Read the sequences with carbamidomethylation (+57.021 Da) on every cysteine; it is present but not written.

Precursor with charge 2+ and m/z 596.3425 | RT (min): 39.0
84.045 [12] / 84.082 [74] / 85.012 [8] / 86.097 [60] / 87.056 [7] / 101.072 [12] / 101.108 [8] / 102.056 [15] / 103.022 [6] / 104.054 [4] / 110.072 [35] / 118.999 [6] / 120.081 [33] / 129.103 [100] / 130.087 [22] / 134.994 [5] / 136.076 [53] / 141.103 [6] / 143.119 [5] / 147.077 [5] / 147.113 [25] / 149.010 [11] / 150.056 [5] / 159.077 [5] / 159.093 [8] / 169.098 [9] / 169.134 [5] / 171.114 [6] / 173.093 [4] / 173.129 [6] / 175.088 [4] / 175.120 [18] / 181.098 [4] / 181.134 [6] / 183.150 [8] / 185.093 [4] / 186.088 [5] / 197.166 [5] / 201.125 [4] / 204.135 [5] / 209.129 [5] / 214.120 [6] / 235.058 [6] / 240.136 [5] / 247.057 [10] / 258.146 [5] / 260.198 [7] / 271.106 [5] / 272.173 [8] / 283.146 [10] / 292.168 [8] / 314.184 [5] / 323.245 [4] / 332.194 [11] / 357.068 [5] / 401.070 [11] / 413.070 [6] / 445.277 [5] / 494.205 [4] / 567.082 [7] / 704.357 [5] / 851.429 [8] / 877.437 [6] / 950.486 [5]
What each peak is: y1 +K at 147.113, y3 +GQ at 332.194, y4 +L at 445.277, y7 +SGD at 704.357, y8 +F at 851.429, y9 +V at 950.486, y1-H2O at 129.103, y1-NH3 at 130.087, y2-NH3 at 258.146, y3-H2O at 314.184, b3-H2O at 323.245, a1 at 101.108, imm(Q-NH3) at 84.045, imm(K-NH3) at 84.082, imm(L/I) at 86.097, imm(Q) at 101.072, imm(F) at 120.081
Assignment: KLVFSGDLGQK, probability 99%
Elemental formula: C54H90N14O16
Precursor mass error: +3.8 ppm
Intensity explained: 51%
Backbone bonds with an ion: 6 of 10
Neutral mass: 1190.670 Da
Residues the ladder does not order: K1-L2, S5-D7, G9-Q10

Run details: The study covers Candidatus Kuenenia stuttgartensis and Candidatus Brocadia sapporoensis. The enzyme used for digestion was trypsin. Run on Q Exactive, fragmented with HCD.